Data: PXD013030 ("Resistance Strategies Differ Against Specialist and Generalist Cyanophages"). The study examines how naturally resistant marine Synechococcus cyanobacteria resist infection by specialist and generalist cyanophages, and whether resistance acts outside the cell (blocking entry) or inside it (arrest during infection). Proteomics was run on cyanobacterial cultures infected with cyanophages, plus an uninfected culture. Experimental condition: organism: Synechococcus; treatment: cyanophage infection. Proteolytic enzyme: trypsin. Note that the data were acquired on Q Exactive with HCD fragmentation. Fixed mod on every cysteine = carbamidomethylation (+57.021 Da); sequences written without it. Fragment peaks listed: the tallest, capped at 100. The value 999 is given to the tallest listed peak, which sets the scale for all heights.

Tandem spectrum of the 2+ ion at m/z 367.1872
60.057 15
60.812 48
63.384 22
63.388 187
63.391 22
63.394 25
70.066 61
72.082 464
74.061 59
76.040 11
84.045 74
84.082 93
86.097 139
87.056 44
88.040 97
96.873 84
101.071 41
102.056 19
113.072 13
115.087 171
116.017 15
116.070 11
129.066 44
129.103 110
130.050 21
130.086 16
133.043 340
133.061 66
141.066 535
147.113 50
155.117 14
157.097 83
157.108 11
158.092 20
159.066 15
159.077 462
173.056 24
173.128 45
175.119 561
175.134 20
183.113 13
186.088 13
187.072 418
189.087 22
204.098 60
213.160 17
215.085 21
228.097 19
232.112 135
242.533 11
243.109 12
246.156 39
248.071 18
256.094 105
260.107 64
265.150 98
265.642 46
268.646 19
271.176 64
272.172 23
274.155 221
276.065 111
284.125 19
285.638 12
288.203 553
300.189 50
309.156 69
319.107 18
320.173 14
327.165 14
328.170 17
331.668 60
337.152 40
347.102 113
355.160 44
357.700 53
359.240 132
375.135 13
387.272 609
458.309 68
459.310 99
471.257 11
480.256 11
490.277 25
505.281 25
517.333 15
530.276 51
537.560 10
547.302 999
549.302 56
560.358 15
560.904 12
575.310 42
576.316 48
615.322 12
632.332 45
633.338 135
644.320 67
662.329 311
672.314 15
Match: ADGLMAR [75%] or ADGMLAR [5%]
Neutral mass: 732.360 Da
Ion assignments for the leading candidate:
immonium L/I	86.10
immonium D	88.04
y(1)-H2O+	157.11
y(1)-NH3+	158.09
a(2)+	159.08
y(1)+	175.12
b(2)+	187.07
y(2)+	246.16
y(5)-NH3++	265.64
y(5)++	274.16
y(6)++	331.67
y(4)+	490.28
y(5)-NH3+	530.28
y(5)+	547.30
y(6)-H2O+	644.32
y(6)+	662.33